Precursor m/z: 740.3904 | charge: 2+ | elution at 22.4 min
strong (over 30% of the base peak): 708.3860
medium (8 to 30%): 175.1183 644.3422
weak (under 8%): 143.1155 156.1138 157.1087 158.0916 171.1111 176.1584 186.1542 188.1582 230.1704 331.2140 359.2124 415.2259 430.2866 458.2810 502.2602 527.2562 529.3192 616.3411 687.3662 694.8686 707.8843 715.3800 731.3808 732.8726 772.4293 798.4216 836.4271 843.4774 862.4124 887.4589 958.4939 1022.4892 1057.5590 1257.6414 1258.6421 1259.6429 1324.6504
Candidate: (tmt)-EVADAM(ox)VSSGLR (almost certain, 99%)
Modified residues: a TMT 6/10/11-plex tag on the N-terminus and oxidation on M6
Chemical formula: C58[13C]4H107N16[15N]O22S
Monoisotopic mass: 1478.7602 Da
Precursor error: +4.1 ppm
Share of listed intensity explained: 82%
Bonds covered: 7 of 11
Source protein: Alpha-galactosidase (HaLaN_16849, A0A699ZJS6)
Location: 55-66
Neutral mass: 1478.766 Da
Peaks accounted for: 157.1087 y1-H2O, 158.0916 y1-NH3, 175.1183 y1, 230.1704 intact tag, 331.2140 a1, 359.2124 b1, 415.2259 y4-NH3, 430.2866 a2, 458.2810 b2, 502.2602 y5-NH3, 529.3192 b3, 644.3422 b4, 708.3860 precursor-CH4SO++, 715.3800 b5, 731.3808 precursor-H2O++, 772.4293 y8-CH4SO, 798.4216 b6-CH4SO, 836.4271 y8, 862.4124 b6, 887.4589 y9-CH4SO, 958.4939 y10-CH4SO, 1022.4892 y10, 1057.5590 y11-CH4SO

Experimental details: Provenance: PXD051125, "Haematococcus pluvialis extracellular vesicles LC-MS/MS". Sample conditions: organism: Haematococcus pluvialis; material: extracellular vesicles from culture medium; treatment: high light (350 µmol/m2/s) and sodium acetate (45 mM) stress; extract: exosome protein extraction kit, tryptic peptides; method: TMT labelling, HPLC fractionation, LC-MS/MS. enzyme=trypsin.